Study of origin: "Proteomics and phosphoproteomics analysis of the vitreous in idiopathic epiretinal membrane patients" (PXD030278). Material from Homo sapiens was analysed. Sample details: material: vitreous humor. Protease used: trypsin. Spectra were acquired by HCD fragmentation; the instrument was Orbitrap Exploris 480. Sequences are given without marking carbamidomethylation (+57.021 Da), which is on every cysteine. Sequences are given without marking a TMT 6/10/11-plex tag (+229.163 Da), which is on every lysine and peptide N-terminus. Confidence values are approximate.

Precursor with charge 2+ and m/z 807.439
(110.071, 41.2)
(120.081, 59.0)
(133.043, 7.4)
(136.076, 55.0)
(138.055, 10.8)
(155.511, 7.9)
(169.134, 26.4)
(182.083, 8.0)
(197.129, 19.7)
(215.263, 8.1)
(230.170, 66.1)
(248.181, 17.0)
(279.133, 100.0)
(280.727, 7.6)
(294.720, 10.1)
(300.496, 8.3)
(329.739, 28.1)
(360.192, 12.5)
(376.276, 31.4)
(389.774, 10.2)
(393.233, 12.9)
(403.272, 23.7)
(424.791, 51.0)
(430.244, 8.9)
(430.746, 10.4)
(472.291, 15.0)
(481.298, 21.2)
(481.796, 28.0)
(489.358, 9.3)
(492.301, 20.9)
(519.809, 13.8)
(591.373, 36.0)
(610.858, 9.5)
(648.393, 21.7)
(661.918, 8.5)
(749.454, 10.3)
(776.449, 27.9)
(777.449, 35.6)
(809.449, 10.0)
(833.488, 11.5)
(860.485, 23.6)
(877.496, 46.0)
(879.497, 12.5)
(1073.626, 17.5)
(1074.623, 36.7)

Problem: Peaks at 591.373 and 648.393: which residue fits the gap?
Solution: The gap comes to 57.020. The residue that fits is glycine (G), residue mass 57.021.

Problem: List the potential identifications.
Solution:
1. YVVGQTPVYVPY, probability 0.99

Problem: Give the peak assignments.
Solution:
m/z 136.08: imm. Y
m/z 182.08: y(1)
m/z 230.17: whole tag
m/z 279.13: y(2)
m/z 360.19: y(3)-H2O
m/z 393.23: b(1)
m/z 492.30: b(2)
m/z 591.37: b(3)
m/z 648.39: b(4)
m/z 776.45: b(5)
m/z 877.50: b(6)
m/z 1073.63: b(8)

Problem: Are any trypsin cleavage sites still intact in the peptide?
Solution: None were missed.

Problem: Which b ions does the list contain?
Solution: b1, b2, b3, b4, b5, b6 and b8.